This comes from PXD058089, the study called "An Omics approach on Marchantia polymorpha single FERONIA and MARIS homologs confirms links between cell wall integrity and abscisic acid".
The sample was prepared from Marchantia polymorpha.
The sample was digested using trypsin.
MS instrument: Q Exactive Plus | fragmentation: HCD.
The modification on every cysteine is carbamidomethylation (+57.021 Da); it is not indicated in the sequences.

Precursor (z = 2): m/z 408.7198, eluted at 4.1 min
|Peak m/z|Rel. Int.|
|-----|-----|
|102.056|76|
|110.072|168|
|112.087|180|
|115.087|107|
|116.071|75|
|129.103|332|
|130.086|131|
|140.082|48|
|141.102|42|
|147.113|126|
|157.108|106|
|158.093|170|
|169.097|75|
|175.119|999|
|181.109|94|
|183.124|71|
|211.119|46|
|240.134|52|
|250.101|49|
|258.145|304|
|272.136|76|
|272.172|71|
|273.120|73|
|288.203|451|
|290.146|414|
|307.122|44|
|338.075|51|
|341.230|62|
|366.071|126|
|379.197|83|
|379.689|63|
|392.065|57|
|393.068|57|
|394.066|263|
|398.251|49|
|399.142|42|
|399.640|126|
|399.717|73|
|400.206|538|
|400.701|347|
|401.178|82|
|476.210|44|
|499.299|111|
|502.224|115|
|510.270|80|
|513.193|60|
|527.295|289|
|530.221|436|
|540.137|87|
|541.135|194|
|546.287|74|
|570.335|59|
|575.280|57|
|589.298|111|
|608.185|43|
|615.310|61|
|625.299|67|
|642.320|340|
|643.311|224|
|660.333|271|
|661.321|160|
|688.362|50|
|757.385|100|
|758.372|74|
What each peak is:
mz,ion
175.119,y1 +R
290.146,y2 +D
476.210,y4 +GE
589.298,y5 +L
660.333,y6 +A
341.230,b3 +RAL
398.251,b4 +G
527.295,b5 +E
642.320,b6 +D
157.108,y1-18
158.093,y1-17
272.136,y2-18
273.120,y2-17
401.178,y3-18
643.311,y6-17
211.119,b2-17
510.270,b5-17
625.299,b6-17
499.299,a5
399.717,prec-18^2
400.206,prec-17^2
102.056,immonium E
112.087,immonium R-17
Putative peptide: RALGEDR
How sure: confident
PTMs: none; Calculated mass: 815.4250 Da; Cleavages seen: 6 of 6; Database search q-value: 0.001; Termini: one end was not made by the enzyme